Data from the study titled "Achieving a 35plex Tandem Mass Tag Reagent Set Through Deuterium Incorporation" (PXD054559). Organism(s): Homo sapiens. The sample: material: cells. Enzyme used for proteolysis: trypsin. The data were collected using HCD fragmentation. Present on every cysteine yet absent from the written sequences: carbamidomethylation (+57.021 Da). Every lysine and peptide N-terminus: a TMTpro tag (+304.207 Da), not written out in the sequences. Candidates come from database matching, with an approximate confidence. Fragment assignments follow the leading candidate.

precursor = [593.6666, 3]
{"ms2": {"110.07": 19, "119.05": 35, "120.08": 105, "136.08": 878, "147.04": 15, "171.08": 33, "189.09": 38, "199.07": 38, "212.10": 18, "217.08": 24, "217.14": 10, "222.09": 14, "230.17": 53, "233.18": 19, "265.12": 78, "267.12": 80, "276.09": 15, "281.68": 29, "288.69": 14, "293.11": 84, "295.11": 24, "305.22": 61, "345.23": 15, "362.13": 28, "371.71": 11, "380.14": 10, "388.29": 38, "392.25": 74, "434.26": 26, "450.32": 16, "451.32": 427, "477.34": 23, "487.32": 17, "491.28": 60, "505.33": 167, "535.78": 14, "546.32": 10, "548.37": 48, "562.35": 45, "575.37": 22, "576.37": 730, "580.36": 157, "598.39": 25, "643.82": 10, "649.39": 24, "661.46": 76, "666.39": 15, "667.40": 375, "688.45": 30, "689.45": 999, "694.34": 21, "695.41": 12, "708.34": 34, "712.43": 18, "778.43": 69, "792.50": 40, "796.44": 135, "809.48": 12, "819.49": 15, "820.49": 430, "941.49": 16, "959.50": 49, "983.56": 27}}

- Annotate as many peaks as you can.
  * 451.32 = y1+
* 580.36 = y2+
* 667.40 = y3+
* 796.44 = y4+
* 959.50 = y5+
* 392.25 = b1+
* 505.33 = b2+
* 576.37 = b3+
* 689.45 = b4+
* 820.49 = b5+
* 983.56 = b6+
* 562.35 = y2-H2O+
* 281.68 = y2-H2O++
* 649.39 = y3-H2O+
* 778.43 = y4-H2O+
* 941.49 = y5-H2O+
* 487.32 = b2-H2O+
* 477.34 = a2+
* 548.37 = a3+
* 661.46 = a4+
* 792.50 = a5+
* 189.09 = int(ES-CO)
* 199.07 = int(ES-H2O)
* 217.08 = int(ES)
* 265.12 = int(YE-CO)
* 267.12 = int(MY-CO)
* 293.11 = int(YE)
* 295.11 = int(MY)
* 362.13 = int(YES-H2O)
* 380.14 = int(YES)
* 136.08 = imm. Y
* 305.22 = tag ion

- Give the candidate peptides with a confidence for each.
  SLALMYESEK [99%]

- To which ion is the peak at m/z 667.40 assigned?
  m/z: 667.40 | Ion: y3+ | Description: the last 3 residues (SEK), charge 1+

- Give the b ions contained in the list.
  b1, b2, b3, b4, b5 and b6.

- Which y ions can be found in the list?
  y1, y2, y3, y4 and y5.